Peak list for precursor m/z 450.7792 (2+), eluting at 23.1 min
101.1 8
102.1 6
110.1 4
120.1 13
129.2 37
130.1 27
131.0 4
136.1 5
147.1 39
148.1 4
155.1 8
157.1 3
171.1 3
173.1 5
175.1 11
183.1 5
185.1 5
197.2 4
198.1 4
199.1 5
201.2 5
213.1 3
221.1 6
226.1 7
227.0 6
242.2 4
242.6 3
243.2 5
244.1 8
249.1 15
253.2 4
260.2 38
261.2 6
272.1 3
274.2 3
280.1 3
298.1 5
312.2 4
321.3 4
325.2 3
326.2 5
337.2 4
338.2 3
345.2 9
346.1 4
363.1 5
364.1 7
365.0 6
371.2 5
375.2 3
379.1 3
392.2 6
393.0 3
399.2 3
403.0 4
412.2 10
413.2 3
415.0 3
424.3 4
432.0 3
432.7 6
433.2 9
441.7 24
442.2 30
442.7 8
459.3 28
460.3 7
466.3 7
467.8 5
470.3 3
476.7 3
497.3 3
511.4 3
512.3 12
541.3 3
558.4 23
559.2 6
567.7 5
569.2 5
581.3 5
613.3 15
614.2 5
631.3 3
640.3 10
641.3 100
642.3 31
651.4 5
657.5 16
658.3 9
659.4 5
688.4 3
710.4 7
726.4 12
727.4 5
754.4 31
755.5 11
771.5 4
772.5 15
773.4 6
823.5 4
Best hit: LKAEKSPK, 50%; LAQEKALK, 5%
More than one sequence is compatible with the scan.
Precursor neutral mass: 899.544 Da
Explained peaks, assuming the first: 147.1 -> y1, 129.2 -> y1-H2O, 754.4 -> b7, 459.3 -> y4, 441.7 -> parent-H2O²⁺, 657.5 -> b6, 726.4 -> a7, 755.5 -> b7+i, 640.3 -> b6-NH3, 658.3 -> b6+i, 244.1 -> y2, 226.1 -> y2-H2O, 460.3 -> y4+i, 424.3 -> b4-H2O, 242.2 -> b2

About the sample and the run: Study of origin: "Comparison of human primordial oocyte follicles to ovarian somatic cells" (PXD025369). The sample was prepared from Homo sapiens. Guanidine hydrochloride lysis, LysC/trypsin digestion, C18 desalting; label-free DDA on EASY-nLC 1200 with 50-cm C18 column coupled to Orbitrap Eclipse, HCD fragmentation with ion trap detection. The sample: clinical group: ovarian surgery patients. Enzyme: trypsin. Precursors were fragmented using HCD; instrument: Orbitrap Eclipse. Low-resolution MS/MS; allow 0.5 m/z on fragment masses.